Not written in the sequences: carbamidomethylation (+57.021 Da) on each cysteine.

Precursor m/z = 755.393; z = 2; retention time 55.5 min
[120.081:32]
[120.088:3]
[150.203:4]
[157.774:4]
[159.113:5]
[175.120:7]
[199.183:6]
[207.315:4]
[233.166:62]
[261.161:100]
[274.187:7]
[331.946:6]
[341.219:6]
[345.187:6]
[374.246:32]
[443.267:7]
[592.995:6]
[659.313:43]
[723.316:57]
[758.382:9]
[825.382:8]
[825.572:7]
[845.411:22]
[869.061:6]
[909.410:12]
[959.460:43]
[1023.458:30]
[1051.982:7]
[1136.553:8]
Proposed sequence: LFLLNSVGQEM[Oxidation]SR
Reliability: firm
PTMs: oxidation on M11
Chemical formula: C65H108N18O21S
Bond coverage: 6 of 12
Source protein: Synaptotagmin-16 (SYT16, Q17RD7)
Protein positions: 547-559
Species: Homo sapiens
Order not fixed by the main ion series: L1-F2, S6-V7, G8-S12
Labelled peaks:
[120.081:32] "Imm-F"
[120.088:3] "?"
[150.203:4] "?"
[157.774:4] "?"
[159.113:5] "?"
[175.120:7] "y1"
[199.183:6] "?"
[207.315:4] "?"
[233.166:62] "a2"
[261.161:100] "b2"
[274.187:7] "?"
[331.946:6] "?"
[341.219:6] "int LLN"
[345.187:6] "?"
[374.246:32] "b3"
[443.267:7] "?"
[592.995:6] "?"
[659.313:43] "y6-CH4SO"
[723.316:57] "y6"
[758.382:9] "y7-CH4SO"
[825.382:8] "?"
[825.572:7] "?"
[845.411:22] "y8-CH4SO"
[869.061:6] "?"
[909.410:12] "y8"
[959.460:43] "y9-CH4SO"
[1023.458:30] "y9"
[1051.982:7] "?"
[1136.553:8] "y10"

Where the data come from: The sample derives from Homo sapiens. Digestion protease: trypsin. Peptides were fragmented with HCD.